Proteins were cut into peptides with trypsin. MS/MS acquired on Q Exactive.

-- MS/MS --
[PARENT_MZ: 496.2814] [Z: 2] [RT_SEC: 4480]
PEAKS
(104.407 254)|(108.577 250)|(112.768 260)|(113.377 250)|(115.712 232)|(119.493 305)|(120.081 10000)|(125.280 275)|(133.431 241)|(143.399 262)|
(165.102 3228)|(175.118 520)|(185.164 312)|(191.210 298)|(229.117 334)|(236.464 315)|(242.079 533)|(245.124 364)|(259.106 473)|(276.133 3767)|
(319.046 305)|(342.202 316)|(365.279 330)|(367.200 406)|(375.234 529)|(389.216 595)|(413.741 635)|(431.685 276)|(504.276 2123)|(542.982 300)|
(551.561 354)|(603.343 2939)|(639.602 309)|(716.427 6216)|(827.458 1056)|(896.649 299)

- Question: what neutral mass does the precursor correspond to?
  990.548 Da, found by subtracting 1.00728 from the m/z and multiplying the difference by 2.

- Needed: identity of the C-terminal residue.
  The residue is arginine (R).

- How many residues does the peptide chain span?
  It contains 8 residues.

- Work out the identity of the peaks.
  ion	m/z
y1	175.118
y3	375.234
y4	504.276
y5	603.343
y6	716.427
b2	276.133
b3	389.216
y2-NH3	245.124
y7-NH3	827.458
y7-H2O++	413.741
b2-NH3	259.106
internal VE	229.117
internal LVE	342.202
F immonium	120.081

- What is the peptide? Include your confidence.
  FQLVEISR, 99%